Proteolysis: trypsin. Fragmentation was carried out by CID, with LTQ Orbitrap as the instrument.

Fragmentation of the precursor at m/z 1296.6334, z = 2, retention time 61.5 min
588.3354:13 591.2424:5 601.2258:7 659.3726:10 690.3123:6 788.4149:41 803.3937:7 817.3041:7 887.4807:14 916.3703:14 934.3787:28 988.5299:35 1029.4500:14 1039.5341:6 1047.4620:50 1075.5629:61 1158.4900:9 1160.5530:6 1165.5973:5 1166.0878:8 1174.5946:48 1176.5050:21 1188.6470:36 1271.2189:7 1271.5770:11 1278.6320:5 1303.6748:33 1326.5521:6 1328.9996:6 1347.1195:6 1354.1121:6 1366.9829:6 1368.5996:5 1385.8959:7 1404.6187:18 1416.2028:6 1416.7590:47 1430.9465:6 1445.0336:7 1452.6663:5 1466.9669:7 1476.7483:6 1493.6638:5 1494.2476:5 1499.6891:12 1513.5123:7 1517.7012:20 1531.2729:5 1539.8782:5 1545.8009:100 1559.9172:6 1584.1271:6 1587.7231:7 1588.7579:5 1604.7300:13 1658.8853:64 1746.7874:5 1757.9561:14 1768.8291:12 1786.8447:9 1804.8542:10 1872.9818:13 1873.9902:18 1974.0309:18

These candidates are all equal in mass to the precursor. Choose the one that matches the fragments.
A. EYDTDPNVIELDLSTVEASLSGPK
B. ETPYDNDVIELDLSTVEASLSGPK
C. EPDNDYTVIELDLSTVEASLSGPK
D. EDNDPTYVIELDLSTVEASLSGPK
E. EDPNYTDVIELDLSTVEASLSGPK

E
Compare the matched b and y ions: 19 for A, 20 for B, 19 for C, 20 for D and 22 for E.

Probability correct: 99%
Labelled peaks: 588.3354 -> y6, 591.2424 -> internal-PNYTD, 601.2258 -> b5-H2O, 659.3726 -> y7, 690.3123 -> internal-PNYTDV, 788.4149 -> y8, 817.3041 -> b7-H2O, 887.4807 -> y9, 916.3703 -> b8-H2O, 934.3787 -> b8, 988.5299 -> y10, 1029.4500 -> b9-H2O, 1047.4620 -> b9, 1075.5629 -> y11, 1158.4900 -> b10-H2O, 1165.5973 -> y22-H2O++, 1166.0878 -> y22-NH3++, 1174.5946 -> y22++, 1176.5050 -> b10, 1188.6470 -> y12, 1271.5770 -> b11-H2O, 1303.6748 -> y13, 1404.6187 -> b12, 1416.7590 -> y14, 1499.6891 -> b13-H2O, 1517.7012 -> b13, 1545.8009 -> y15, 1604.7300 -> b14, 1658.8853 -> y16, 1757.9561 -> y17, 1786.8447 -> b16-H2O, 1804.8542 -> b16, 1872.9818 -> y18, 1873.9902 -> y18 isotope, 1974.0309 -> y19